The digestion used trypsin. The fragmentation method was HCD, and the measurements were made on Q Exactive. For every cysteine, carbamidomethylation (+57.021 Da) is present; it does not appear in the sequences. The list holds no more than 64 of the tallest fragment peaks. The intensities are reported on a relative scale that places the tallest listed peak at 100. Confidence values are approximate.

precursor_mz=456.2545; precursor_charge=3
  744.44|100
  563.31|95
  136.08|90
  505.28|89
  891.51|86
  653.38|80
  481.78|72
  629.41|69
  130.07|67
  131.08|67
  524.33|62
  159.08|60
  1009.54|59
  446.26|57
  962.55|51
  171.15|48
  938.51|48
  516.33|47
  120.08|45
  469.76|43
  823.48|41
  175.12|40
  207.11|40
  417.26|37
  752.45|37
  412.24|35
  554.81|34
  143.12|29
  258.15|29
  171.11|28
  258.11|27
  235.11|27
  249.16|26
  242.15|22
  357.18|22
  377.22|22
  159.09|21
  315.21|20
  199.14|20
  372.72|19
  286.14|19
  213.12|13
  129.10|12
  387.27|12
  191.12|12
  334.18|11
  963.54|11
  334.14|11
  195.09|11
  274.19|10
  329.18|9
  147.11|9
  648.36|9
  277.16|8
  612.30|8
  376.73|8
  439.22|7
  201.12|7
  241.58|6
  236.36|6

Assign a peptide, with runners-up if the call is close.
{"AGLYAFDLVNKR": "99%"}

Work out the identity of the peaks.
120.08 F immonium; 136.08 Y immonium; 143.12 int(GL-CO); 171.11 int(GL); 175.12 y1; 207.11 int(YA-CO); 235.11 int(YA); 242.15 b3; 249.16 int(LY-CO); 277.16 int(LY); 315.21 y5 2+; 334.14 int(AFD); 334.18 int(GLY); 372.72 y6 2+; 417.26 y3; 446.26 y7 2+; 481.78 y8 2+; 516.33 y4; 563.31 y9 2+; 629.41 y5; 648.36 y11 2+; 744.44 y6; 891.51 y7; 962.55 y8

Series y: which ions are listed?
y1, y3, y4, y5, y6, y7, y8, y9 and y11.

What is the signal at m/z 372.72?
The signal at m/z 372.72 is annotated y6 2+: the last 6 residues (DLVNKR), charge 2+.